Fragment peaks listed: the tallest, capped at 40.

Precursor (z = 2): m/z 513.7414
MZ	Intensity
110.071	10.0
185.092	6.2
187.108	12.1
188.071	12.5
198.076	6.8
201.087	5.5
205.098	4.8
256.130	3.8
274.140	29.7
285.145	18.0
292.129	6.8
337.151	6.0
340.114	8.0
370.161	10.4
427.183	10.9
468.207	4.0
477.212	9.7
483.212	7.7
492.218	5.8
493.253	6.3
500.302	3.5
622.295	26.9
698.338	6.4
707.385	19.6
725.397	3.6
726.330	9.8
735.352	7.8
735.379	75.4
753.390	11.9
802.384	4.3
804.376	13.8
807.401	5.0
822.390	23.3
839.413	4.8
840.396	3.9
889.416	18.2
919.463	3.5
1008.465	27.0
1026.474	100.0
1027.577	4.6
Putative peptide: HSREGPASW
P(correct): 99%
Modifications: none
Calculated monoisotopic mass: 1025.4679 Da
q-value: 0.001
Peak assignments:
y(1) 205.098
y(2) 292.129
y(7) 802.384
y(8) 889.416
b(7) 735.352
b(8) 822.390
b(8)-H2O 804.376
precursor 1026.474
immonium H 110.071

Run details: In terms of species, the sample is from Homo sapiens. Sample details: material: primary tumor tissue (colon); clinical group: colorectal adenocarcinoma; extract: HLA class I peptides (W6/32 immunoprecipitation). Enzyme: none (no digestion step). Analysis was carried out on Orbitrap Ascend.